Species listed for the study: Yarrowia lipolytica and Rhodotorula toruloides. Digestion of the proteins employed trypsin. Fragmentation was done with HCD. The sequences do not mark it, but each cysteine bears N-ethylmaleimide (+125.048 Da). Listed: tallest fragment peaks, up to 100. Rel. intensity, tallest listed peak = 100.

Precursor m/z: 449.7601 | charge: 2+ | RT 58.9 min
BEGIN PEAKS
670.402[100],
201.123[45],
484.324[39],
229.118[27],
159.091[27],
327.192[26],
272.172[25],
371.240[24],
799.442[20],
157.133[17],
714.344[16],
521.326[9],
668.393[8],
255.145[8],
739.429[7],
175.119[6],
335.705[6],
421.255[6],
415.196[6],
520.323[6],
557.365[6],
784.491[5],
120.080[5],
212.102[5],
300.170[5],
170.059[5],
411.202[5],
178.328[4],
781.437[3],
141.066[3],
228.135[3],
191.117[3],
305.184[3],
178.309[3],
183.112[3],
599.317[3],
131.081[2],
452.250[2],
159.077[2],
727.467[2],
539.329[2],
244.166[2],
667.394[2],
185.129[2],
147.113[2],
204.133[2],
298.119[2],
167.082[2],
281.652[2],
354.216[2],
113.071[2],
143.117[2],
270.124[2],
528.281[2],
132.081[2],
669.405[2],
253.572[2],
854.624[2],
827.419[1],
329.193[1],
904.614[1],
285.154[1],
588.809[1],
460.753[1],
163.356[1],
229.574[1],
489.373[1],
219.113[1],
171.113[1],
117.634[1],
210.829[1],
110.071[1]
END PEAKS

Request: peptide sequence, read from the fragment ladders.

For precursor m/z 449.7601 and charge 2+: neutral mass 897.506 Da.

Stepping through the y ions from the C-terminus, beginning from water plus a proton (19.018):
y1 175.119: +156.101 = R
y2 272.172: +97.053 = P
y3 371.240: +99.068 = V
y4 484.324: +113.084 = L/I
y5 670.402: +186.078 = W
y6 799.442: +129.040 = E
From the last y ion to the whole peptide (MH+): 99.07 = V

b ladder as read from the N-terminus, with a proton (1.007) as the base:
b2 229.118: +228.111 = possibly D + L/I, or E + V, or M + P (order not shown)
b3 415.196: +186.078 = W
b4 528.281: +113.085 = L/I
What remains between the final b ion and the whole peptide (MH+, less water)? 352.22 = an unread stretch

The peptide that matches is VEWLVPR, with a calculated mass of 897.507 Da. The mass differences alone cannot distinguish L from I.

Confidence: almost certain
Annotation: [(159.09, "imm W"), (175.12, "y1"), (201.12, "a2"), (229.12, "b2"), (255.15, "y2-NH3"), (272.17, "y2"), (300.17, "internal WL"), (327.19, "y5-NH3^2"), (335.71, "y5^2"), (354.22, "y3-NH3"), (371.24, "y3"), (415.20, "b3"), (484.32, "y4"), (528.28, "b4"), (670.40, "y5"), (781.44, "y6-H2O"), (799.44, "y6")]
Further peaks fit a co-eluting peptide: AIDFFTGK [z=2] - y1 147.11, b2 185.13, y2 204.13, y3 305.18, y4 452.25, y5 599.32, y6 714.34